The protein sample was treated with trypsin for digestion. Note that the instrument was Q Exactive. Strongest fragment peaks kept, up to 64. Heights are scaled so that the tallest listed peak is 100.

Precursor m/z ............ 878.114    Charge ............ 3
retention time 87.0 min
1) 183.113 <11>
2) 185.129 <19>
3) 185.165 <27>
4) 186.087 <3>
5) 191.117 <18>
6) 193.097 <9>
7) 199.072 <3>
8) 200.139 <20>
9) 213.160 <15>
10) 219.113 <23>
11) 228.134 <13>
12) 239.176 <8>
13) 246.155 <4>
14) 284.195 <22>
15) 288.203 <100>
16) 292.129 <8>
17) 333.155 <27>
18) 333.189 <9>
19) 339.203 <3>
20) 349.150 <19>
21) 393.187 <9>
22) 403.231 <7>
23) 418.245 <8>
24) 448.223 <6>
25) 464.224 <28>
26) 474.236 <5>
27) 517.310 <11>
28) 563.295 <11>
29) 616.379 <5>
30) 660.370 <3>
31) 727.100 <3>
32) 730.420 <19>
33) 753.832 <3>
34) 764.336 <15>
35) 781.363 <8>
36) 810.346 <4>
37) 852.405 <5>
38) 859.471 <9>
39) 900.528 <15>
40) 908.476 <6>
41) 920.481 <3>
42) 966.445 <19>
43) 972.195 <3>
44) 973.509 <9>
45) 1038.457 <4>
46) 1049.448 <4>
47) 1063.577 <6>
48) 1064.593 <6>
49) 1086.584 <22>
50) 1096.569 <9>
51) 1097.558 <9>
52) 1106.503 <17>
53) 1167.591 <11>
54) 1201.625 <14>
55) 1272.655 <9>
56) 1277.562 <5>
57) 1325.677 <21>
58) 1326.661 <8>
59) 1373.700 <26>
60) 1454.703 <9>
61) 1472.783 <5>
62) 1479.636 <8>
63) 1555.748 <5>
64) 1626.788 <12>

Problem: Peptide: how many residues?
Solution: 24 amino acid residues.

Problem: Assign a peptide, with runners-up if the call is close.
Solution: FANIGYQVIATEGTASTFTKEDIR
Conf.: 99%

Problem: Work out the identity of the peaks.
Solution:
m/z 191.12: a2
m/z 219.11: b2
m/z 284.20: VIA internal
m/z 288.20: y2
m/z 333.16: b3
m/z 349.15: GYQ internal
m/z 403.23: y3
m/z 660.37: y5
m/z 908.48: y7
m/z 1096.57: y9
m/z 1167.59: y10
m/z 1325.68: y12
m/z 1454.70: y13
m/z 1555.75: y14
m/z 1626.79: y15